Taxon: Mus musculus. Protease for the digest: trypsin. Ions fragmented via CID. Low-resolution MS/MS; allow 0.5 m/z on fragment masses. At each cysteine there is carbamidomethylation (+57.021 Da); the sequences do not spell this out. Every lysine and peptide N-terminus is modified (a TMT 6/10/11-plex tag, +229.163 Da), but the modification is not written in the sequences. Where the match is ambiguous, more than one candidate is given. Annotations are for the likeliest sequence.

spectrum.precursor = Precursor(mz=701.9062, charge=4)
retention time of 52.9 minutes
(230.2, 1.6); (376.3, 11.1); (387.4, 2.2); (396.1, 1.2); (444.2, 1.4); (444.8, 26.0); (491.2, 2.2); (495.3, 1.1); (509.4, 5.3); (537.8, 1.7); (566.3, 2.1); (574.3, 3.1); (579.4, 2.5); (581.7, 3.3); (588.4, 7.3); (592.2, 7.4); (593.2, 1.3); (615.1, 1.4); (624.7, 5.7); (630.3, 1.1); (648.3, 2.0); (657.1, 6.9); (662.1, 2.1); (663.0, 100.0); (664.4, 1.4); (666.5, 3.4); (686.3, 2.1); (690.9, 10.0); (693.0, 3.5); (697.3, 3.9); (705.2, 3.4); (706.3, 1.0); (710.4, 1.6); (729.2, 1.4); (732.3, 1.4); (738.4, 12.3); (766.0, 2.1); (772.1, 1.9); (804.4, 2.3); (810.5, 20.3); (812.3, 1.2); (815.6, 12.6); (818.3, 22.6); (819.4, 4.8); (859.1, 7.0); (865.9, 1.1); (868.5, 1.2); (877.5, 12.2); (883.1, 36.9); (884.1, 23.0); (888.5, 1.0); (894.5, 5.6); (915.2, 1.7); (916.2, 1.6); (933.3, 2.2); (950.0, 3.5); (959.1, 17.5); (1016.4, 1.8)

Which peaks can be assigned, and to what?
y1+ = 376.3 | b4++ = 444.8 | y2+ = 491.2 | b5++ = 509.4 | y3-H2O+ = 574.3 | b7++ = 588.4 | y3+ = 592.2 | y3+ isotope = 593.2 | b12+++ = 663.0 | y4+ = 705.2 | y4+ isotope = 706.3 | b14+++ = 738.4 | b16+++ = 810.5 | y10++ = 815.6 | y5+ = 818.3 | y5+ isotope = 819.4 | y12++ = 894.5 | y6+ = 933.3 | y13-H2O++ = 950.0 | y13++ = 959.1

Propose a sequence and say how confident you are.
GKEDEGTPIKEDIITDK
Confidence: very strong

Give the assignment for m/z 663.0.
The peak at m/z 663.0 comes from b12+++, that is, the first 12 residues (GKEDEGTPIKED), charge 3+.

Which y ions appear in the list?
y1, y2, y3, y4, y5, y6, y10, y12 and y13.

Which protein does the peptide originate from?
Sodium channel protein type 2 subunit alpha (Scn2a, B1AWN6), residues 1938 to 1954.

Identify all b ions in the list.
b4, b5, b7, b12, b14 and b16.